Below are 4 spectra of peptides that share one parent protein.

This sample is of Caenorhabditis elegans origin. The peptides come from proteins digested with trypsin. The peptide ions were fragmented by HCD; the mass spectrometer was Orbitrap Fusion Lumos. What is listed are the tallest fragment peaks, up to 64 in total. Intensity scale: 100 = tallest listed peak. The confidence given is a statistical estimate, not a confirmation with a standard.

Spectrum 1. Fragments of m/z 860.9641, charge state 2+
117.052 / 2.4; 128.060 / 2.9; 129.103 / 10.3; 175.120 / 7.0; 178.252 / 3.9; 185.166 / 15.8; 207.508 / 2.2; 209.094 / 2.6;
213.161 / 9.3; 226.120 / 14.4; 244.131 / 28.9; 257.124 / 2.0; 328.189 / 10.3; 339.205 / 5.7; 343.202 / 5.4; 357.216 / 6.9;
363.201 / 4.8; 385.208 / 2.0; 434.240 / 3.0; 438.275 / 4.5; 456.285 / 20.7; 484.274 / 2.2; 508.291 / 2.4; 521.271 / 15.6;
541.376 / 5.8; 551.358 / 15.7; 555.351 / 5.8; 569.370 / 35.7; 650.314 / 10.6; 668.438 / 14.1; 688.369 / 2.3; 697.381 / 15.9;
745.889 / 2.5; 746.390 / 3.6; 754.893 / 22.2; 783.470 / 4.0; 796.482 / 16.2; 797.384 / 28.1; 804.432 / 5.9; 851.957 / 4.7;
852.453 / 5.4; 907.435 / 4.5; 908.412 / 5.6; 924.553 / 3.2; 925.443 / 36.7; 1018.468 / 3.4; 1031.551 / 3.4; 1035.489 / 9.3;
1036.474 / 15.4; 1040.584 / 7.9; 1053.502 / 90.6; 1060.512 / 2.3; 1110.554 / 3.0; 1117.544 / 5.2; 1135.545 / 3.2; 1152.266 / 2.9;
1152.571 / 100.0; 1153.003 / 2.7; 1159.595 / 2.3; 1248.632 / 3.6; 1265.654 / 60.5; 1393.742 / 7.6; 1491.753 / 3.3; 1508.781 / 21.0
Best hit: IVDKLVQQFESASTR
Confidence: 99%
Explained peaks:
  175.120 y1+
  185.166 a2+
  213.161 b2+
  244.131 int. DK
  257.124 int. QQ
  328.189 b3+
  343.202 int. VDK
  357.216 int. DKL
  363.201 y3+
  434.240 y4+
  438.275 b4-H2O+
  456.285 b4+
  521.271 y5+
  541.376 a5+
  551.358 b5-H2O+
  569.370 b5+
  650.314 y6+
  668.438 b6+
  688.369 y12-H2O++
  697.381 y12++
  745.889 y13-H2O++
  746.390 y13-H2O++ M+1
  754.893 y13++
  797.384 y7+
  804.432 y14++
  851.957 precursor-H2O++
  852.453 precursor-NH3++
  907.435 y8-H2O+
  908.412 y8-NH3+
  924.553 b8+
  925.443 y8+
  1035.489 y9-H2O+
  1036.474 y9-NH3+
  1053.502 y9+
  1135.545 y10-NH3+
  1152.571 y10+
  1248.632 y11-NH3+
  1265.654 y11+
  1393.742 y12+
  1491.753 y13-NH3+
  1508.781 y13+

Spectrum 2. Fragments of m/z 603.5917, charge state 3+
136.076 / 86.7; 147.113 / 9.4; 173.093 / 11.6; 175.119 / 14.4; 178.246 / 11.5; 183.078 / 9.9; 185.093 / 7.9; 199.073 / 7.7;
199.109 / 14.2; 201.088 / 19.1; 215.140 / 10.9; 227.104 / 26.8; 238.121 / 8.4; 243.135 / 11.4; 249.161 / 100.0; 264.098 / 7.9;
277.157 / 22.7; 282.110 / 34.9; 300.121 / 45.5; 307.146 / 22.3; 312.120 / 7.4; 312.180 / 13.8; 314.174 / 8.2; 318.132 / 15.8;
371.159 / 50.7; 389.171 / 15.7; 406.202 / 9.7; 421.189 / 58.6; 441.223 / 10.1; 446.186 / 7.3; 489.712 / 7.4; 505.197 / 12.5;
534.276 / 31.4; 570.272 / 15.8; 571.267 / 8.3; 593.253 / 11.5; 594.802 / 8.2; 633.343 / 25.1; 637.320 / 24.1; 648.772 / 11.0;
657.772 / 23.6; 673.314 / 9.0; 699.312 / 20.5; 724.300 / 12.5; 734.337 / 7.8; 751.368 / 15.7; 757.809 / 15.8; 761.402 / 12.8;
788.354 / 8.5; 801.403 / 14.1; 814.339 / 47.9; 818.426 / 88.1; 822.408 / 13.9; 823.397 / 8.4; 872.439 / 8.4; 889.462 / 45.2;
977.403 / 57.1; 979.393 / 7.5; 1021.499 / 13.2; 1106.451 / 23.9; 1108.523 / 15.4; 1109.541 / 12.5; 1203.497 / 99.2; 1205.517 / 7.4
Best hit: YLEAEPEYDEEEHR
Confidence: 99%
Explained peaks:
  136.076 imm. Y
  173.093 int. EA-CO
  175.119 y1+
  183.078 int. EA-H2O
  199.109 int. EP-CO
  201.088 int. EA
  215.140 int. LE-CO
  227.104 int. EP
  243.135 int. LE
  249.161 a2+
  277.157 b2+
  312.180 y2+
  314.174 int. LEA
  406.202 b3+
  441.223 y3+
  505.197 int. PEYD
  570.272 y4+
  593.253 y9-H2O++
  657.772 y10-H2O++
  699.312 y5+
  757.809 y12-H2O++
  814.339 y6+
  977.403 y7+
  1106.451 y8+
  1203.497 y9+

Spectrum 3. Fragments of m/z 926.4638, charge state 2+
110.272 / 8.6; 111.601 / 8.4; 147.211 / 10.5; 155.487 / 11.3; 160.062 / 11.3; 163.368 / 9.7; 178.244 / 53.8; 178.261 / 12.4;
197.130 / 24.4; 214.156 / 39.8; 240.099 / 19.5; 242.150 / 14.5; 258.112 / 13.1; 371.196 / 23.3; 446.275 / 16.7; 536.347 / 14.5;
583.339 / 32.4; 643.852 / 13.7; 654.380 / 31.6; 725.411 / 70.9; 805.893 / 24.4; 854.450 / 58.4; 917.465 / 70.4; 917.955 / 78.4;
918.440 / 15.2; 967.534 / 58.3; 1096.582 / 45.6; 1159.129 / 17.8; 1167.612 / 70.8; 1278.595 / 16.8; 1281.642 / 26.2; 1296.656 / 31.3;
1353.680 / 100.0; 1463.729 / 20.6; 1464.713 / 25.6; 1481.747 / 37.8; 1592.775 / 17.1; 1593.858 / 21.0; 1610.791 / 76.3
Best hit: QIEQGEAELEAAHTVAR
Confidence: 98%
Explained peaks:
  214.156 a2+
  240.099 int. EQ-H2O
  242.150 b2+
  258.112 int. EQ
  371.196 b3+
  446.275 y4+
  583.339 y5+
  654.380 y6+
  725.411 y7+
  805.893 y15++
  854.450 y8+
  917.465 precursor-H2O++
  917.955 precursor-NH3++
  967.534 y9+
  1096.582 y10+
  1167.612 y11+
  1296.656 y12+
  1353.680 y13+
  1463.729 y14-H2O+
  1464.713 y14-NH3+
  1481.747 y14+
  1592.775 y15-H2O+
  1610.791 y15+

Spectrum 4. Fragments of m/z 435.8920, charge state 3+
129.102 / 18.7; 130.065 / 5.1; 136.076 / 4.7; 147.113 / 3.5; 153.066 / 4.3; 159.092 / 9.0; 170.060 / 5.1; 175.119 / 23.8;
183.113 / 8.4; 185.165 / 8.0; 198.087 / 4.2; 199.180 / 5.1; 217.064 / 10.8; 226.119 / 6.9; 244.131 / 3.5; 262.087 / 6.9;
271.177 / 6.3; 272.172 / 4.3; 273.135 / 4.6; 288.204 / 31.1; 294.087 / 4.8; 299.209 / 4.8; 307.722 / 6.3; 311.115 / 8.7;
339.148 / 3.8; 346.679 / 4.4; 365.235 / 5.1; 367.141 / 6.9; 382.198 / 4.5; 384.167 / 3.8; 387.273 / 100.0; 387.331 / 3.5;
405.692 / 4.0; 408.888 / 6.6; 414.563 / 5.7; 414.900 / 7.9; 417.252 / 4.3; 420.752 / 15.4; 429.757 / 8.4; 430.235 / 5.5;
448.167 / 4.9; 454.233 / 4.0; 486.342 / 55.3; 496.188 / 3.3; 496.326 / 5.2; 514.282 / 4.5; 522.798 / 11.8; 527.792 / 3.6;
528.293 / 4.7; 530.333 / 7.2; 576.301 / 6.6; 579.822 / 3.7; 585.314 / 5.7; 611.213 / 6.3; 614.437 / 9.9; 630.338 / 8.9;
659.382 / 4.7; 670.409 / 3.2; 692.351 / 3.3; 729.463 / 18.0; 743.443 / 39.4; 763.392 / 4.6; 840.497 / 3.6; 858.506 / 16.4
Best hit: M[Oxidation]NWEDKVVIR
Confidence: 99%
Explained peaks:
  159.092 imm. W
  175.119 y1+
  198.087 b2-CH4SO+
  244.131 int. DK
  262.087 b2+
  271.177 y2-NH3+
  288.204 y2+
  299.209 y5-NH3++
  307.722 y5++
  365.235 y6++
  384.167 b3-CH4SO+
  387.273 y3+
  414.563 precursor-CH4SO+++
  414.900 precursor-CH4SO+++ M+1
  420.752 y7-H2O++
  429.757 y7++
  448.167 b3+
  486.342 y4+
  514.282 y8-NH3++
  522.798 y8++
  579.822 y9++
  614.437 y5+
  729.463 y6+
  840.497 y7-H2O+
  858.506 y7+

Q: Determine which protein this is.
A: Vitellogenin-6 (vit-6, P18948).